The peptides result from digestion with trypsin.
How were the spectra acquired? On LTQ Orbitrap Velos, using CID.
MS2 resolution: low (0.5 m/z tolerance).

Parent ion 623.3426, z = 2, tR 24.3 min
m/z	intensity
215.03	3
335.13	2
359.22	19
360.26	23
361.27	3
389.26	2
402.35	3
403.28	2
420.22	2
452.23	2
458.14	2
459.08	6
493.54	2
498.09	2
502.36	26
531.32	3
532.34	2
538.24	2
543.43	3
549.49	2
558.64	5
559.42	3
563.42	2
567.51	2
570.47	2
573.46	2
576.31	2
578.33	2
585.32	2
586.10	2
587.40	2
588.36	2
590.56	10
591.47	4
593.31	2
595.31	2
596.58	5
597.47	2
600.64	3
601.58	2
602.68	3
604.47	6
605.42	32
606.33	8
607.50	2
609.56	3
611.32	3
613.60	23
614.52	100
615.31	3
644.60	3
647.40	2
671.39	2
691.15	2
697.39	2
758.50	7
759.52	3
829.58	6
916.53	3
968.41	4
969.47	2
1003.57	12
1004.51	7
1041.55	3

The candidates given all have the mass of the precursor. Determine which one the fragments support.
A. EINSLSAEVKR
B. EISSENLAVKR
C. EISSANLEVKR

Result: C, EISSANLEVKR. Matching the b and y ions to the spectrum gives 7 for A, 8 for B and 11 for C.

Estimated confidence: confident
Fragment annotation:
- 402.35: y(3)
- 502.36: y(9)^2
- 531.32: y(4)
- 614.52: precursor-H2O^2
- 644.60: y(5)
- 758.50: y(6)
- 759.52: y(6) isotope
- 829.58: y(7)
- 916.53: y(8)
- 1003.57: y(9)
- 1004.51: y(9) isotope